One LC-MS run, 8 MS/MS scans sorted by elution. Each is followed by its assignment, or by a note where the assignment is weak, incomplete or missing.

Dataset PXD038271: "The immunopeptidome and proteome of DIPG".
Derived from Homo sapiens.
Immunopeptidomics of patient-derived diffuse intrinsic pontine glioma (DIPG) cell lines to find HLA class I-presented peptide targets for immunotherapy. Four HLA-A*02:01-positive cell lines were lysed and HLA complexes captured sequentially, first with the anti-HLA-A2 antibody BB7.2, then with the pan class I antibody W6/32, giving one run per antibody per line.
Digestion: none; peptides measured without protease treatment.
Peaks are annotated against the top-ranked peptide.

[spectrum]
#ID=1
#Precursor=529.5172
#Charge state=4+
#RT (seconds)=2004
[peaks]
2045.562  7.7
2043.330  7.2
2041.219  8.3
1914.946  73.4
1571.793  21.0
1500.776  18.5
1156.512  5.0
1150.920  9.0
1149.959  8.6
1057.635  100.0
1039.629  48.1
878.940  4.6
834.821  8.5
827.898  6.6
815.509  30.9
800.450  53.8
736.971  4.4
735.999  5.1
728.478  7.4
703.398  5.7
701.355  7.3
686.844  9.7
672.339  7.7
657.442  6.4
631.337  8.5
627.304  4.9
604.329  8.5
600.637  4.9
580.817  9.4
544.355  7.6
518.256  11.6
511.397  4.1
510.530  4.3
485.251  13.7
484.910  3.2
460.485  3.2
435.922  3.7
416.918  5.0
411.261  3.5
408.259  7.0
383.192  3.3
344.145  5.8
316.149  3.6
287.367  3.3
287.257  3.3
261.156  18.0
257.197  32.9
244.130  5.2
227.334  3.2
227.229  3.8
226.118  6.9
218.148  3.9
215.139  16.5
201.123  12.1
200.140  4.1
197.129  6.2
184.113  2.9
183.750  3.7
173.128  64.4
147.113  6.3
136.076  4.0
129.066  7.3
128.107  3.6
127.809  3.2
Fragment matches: -
Best match: no reliable match

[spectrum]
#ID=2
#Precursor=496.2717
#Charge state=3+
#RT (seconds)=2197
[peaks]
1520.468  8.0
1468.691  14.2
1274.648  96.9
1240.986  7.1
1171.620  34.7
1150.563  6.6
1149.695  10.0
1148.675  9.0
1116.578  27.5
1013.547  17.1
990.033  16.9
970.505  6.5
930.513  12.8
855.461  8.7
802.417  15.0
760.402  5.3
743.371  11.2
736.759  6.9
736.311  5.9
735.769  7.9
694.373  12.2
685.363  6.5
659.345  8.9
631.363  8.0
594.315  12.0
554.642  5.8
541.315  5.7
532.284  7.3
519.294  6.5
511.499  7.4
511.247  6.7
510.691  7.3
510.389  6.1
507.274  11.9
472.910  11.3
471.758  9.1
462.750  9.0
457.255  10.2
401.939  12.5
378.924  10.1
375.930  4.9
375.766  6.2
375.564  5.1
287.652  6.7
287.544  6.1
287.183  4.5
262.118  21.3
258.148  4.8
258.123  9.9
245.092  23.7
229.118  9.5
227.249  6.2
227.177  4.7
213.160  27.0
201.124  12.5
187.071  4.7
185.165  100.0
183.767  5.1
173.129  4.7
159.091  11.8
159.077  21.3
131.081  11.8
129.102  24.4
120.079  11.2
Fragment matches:
262.118,y2
532.284,y5
631.363,y6
802.417,y8
930.513,y9
1116.578,y11
594.315,y12²⁺
1274.648,y13
694.373,y14²⁺
213.160,b2
457.255,y9-NH3²⁺
685.363,y14-H2O²⁺
185.165,a2
131.081,SA-CO internal
159.077,SA internal
173.129,LS-CO internal
187.071,AD internal
201.124,LS internal
258.123,AW internal
159.091,imm(W)
Best match: VLSAADKGNVKAAWG (prob. 0.99)

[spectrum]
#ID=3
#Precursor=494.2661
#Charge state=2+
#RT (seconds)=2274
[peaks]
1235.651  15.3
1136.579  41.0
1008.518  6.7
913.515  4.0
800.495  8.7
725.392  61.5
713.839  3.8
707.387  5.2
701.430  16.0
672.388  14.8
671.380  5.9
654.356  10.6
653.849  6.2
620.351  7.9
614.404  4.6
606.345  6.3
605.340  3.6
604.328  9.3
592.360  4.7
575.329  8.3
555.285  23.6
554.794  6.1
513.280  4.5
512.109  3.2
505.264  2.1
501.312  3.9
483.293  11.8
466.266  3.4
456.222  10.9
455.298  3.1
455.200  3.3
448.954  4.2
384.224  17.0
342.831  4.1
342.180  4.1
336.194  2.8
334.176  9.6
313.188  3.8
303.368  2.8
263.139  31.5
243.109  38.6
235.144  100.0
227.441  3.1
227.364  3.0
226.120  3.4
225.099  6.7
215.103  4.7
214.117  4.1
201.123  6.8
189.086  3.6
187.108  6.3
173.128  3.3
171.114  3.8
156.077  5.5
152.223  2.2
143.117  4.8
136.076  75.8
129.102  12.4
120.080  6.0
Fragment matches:
243.109,y2
342.180,y3
456.222,y4
555.285,y5
654.356,y6
725.392,y7
263.139,b2
334.176,b3
225.099,y2-H2O
707.387,y7-H2O
235.144,a2
143.117,VA-CO internal
171.114,VA internal
214.117,VN internal
313.188,VVN internal
384.224,AVVN internal
136.076,imm(Y)
Best match: YVAVVNVHS (prob. 0.98)

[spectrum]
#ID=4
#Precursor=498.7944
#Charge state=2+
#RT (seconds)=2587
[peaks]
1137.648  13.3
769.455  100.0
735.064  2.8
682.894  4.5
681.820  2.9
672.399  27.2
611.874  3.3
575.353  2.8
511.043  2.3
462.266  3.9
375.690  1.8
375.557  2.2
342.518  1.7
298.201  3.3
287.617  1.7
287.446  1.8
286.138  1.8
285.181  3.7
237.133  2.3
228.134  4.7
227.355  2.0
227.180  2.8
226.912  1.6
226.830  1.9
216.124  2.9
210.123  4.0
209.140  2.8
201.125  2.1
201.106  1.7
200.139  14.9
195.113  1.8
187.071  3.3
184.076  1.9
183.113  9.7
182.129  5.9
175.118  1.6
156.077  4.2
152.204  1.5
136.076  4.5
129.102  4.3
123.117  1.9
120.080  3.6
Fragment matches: -
Best match: none found

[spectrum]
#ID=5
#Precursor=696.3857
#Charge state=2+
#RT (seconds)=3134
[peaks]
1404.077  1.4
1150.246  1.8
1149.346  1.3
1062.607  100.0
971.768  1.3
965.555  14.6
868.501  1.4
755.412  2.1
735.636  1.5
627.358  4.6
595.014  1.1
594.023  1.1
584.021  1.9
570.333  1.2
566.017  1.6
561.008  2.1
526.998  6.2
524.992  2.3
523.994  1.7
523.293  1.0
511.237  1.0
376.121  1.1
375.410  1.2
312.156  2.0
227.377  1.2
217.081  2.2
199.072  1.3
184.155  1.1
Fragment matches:
570.333,y5
627.358,y6
755.412,y7
868.501,y8
965.555,y9
1062.607,y10
217.081,b2
523.293,y10-NH3²⁺
199.072,b2-H2O
312.156,b3-H2O
Best match: DTLPPLQGPGQLR (prob. 0.99)

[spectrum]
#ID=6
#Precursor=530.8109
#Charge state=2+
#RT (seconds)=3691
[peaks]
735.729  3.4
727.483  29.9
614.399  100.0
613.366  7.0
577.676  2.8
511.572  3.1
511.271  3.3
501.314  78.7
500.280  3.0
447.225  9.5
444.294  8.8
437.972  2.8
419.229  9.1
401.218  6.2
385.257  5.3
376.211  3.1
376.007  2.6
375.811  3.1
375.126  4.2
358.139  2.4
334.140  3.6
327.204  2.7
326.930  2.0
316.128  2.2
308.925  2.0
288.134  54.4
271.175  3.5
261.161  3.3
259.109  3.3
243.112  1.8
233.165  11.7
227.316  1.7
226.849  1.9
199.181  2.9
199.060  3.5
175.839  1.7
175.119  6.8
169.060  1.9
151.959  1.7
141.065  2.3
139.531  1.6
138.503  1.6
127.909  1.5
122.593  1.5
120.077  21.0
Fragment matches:
175.119,y1
444.294,y4
501.314,y5
614.399,y6
727.483,y7
334.140,b3
447.225,b4
419.229,a4
327.204,GVAV internal
Best match: M(ox)VSLLGVAVR (prob. 0.95)

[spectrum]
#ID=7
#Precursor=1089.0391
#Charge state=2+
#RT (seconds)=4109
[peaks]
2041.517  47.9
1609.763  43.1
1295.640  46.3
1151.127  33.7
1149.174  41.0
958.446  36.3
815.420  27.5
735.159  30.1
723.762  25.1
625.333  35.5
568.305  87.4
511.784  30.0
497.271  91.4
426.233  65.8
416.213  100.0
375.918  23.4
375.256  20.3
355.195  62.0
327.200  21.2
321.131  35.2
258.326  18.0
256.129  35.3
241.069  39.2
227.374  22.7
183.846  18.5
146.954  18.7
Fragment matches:
416.213,y4
1295.640,y12
1609.763,y16
256.129,b3
355.195,b4
426.233,b5
497.271,b6
568.305,b7
625.333,b8
327.200,a4
Best match: (ac)-AAAVAAAGAGEPQSPDELLPKGD (prob. 0.90)

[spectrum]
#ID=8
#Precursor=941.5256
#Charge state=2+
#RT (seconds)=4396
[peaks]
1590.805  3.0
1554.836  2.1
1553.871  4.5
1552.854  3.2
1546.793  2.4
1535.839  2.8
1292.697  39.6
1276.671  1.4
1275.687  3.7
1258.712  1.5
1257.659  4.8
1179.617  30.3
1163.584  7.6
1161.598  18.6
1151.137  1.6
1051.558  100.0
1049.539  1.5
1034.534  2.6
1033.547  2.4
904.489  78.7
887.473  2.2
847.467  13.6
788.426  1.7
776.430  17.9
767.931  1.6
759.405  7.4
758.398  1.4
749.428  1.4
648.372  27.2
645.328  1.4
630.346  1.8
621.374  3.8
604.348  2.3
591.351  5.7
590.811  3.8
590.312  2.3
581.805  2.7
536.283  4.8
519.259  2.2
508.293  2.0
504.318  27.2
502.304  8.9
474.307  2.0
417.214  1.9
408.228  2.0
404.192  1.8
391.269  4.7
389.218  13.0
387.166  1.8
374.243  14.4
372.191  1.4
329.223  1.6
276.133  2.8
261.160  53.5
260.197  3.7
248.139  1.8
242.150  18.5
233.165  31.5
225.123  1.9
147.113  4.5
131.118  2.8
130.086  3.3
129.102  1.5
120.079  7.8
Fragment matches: -
Best match: unknown